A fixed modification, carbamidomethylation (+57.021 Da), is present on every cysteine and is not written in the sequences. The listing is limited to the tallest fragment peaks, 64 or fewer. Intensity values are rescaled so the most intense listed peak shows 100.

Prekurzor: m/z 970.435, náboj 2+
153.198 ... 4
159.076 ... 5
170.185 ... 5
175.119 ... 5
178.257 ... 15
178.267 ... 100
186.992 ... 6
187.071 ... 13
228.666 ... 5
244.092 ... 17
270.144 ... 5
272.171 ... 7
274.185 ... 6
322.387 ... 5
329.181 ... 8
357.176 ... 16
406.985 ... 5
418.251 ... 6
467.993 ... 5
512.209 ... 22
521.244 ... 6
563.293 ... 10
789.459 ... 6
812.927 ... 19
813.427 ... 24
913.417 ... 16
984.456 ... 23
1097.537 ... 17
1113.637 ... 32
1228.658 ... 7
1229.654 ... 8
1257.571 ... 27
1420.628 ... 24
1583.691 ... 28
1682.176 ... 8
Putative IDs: {"DAGIYYCLASNSYGMVR": 0.99}
Modifications: only the fixed ones | Cleavages seen: 10 of 16 | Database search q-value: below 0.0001 | Precursor neutral mass: 1938.855 Da
Peak assignments: a2 159.076, y1 175.119, b2 187.071, b3 244.092, y2 274.185, a4 329.181, b4 357.176, y8 913.417, y9 984.456, y10 1097.537, y11 1257.571, y12 1420.628, y13 1583.691

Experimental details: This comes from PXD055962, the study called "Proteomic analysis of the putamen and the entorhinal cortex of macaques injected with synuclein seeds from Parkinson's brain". Putamen and entorhinal cortex patches lysed in RIPA; 5 µg protein short SDS-PAGE, in-gel trypsin digestion, peptide extraction; label-free LC-MS/MS on Orbitrap Fusion Lumos. Sample details: organism: Papio (baboon). Proteins were proteolysed with trypsin. The mass spectrometer used was Orbitrap Fusion Lumos, with HCD as the fragmentation method.